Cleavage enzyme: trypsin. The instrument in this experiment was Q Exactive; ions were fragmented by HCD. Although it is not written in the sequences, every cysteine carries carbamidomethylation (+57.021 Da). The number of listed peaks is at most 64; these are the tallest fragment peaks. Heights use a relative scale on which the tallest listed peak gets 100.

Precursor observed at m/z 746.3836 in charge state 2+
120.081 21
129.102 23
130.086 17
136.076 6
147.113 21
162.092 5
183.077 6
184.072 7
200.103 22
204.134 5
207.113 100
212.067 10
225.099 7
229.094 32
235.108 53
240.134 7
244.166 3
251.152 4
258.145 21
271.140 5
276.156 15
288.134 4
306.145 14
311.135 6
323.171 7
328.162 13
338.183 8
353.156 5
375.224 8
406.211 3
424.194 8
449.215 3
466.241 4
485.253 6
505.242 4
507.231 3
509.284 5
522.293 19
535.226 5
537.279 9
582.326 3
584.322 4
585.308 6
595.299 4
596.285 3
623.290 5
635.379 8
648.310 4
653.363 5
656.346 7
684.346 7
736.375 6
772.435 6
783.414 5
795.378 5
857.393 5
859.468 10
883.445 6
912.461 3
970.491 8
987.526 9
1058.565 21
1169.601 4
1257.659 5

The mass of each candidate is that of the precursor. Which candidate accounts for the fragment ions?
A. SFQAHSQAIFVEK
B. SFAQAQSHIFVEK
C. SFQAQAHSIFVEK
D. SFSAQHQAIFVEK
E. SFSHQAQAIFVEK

B.

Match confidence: 99%
Peaks accounted for: 207.113: a2+, 235.108: b2+, 129.102: y1-H2O+, 200.103: internal AQ, 147.113: y1+, 258.145: y2-H2O+, 120.081: immonium F, 1058.565: y9+, 522.293: y4+, 130.086: y1-NH3+, 276.156: y2+, 306.145: b3+, 328.162: internal QAQ, 859.468: y7+, 987.526: y8+, 424.194: internal AQSH, 375.224: y3+, 635.379: y5+, 338.183: internal SHI, 225.099: internal SH, 485.253: internal SHIF, 772.435: y6+, 585.308: y10-NH3++, 353.156: internal QSH, 271.140: internal AQA, 857.393: b8+, 1257.659: y11+, 1169.601: y10-NH3+, 288.134: b3-H2O+, 251.152: internal HI, 466.241: internal QSHI, 505.242: b5+